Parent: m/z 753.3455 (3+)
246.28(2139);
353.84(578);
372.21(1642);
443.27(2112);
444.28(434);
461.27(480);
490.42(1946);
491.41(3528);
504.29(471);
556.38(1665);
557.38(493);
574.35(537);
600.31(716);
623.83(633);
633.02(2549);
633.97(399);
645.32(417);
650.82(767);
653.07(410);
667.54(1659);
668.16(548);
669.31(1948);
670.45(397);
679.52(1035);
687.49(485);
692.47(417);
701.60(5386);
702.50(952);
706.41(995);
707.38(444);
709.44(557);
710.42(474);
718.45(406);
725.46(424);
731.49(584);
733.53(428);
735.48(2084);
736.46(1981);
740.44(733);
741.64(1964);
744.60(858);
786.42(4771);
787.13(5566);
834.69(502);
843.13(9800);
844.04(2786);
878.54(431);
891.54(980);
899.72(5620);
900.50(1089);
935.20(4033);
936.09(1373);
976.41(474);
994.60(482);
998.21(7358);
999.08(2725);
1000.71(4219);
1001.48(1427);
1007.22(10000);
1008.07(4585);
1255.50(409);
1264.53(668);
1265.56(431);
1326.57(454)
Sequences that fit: {"EEMALLAVHGAEGEDGC[Carbamidomethyl]KDAR": "almost certain"}
PTMs: carbamidomethylation on C17
Elemental formula: C91H148N28O35S2
Protein's organism: Chlamydomonas reinhardtii
Observed mass: 2257.015 Da
Order not fixed by the main ion series: A7-V8, G10-E12, G13-D15, G16-D19, A20-R21
Ions assigned:
246.28(2139) "y2";
353.84(578) "y6^2+";
372.21(1642) "b3-H2O";
443.27(2112) "b4-H2O";
444.28(434) "b4-H2O 13C";
461.27(480) "b4";
490.42(1946) "?";
491.41(3528) "?";
504.29(471) "y9^2+";
556.38(1665) "b5-H2O or y16-H2O^3+";
557.38(493) "?";
574.35(537) "b5";
600.31(716) "?";
623.83(633) "?";
633.02(2549) "y12^2+";
633.97(399) "?";
645.32(417) "?";
650.82(767) "?";
653.07(410) "?";
667.54(1659) "y19^3+";
668.16(548) "?";
669.31(1948) "b6-H2O";
670.45(397) "b6-H2O 13C";
679.52(1035) "?";
687.49(485) "b6";
692.47(417) "y13-H2O^2+";
701.60(5386) "y13^2+";
702.50(952) "?";
706.41(995) "y6";
707.38(444) "y6 13C";
709.44(557) "?";
710.42(474) "?";
718.45(406) "?";
725.46(424) "?";
731.49(584) "?";
733.53(428) "?";
735.48(2084) "?";
736.46(1981) "?";
740.44(733) "b7-H2O";
741.64(1964) "?";
744.60(858) "?";
786.42(4771) "y15^2+";
787.13(5566) "?";
834.69(502) "?";
843.13(9800) "y16^2+";
844.04(2786) "?";
878.54(431) "?";
891.54(980) "?";
899.72(5620) "y17^2+";
900.50(1089) "?";
935.20(4033) "y18^2+";
936.09(1373) "?";
976.41(474) "b9-H2O";
994.60(482) "b9";
998.21(7358) "b19-H2O^2+";
999.08(2725) "?";
1000.71(4219) "y19^2+";
1001.48(1427) "?";
1007.22(10000) "b19^2+ or y9";
1008.07(4585) "?";
1255.50(409) "?";
1264.53(668) "y12";
1265.56(431) "y12 13C";
1326.57(454) "?"

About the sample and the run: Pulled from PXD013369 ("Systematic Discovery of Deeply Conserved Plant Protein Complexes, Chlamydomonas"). Taxonomy: Chlamydomonas reinhardtii. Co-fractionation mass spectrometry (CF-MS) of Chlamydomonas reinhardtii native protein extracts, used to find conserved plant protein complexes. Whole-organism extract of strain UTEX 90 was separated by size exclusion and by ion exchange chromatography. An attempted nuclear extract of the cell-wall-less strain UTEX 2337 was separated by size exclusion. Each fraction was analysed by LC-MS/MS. Sample conditions: run type: fraction series; material: whole cells; fraction: 50. The digesting enzyme was trypsin. Spectra were acquired by CID fragmentation. Fragment masses are of low resolution, good to about 0.5 m/z.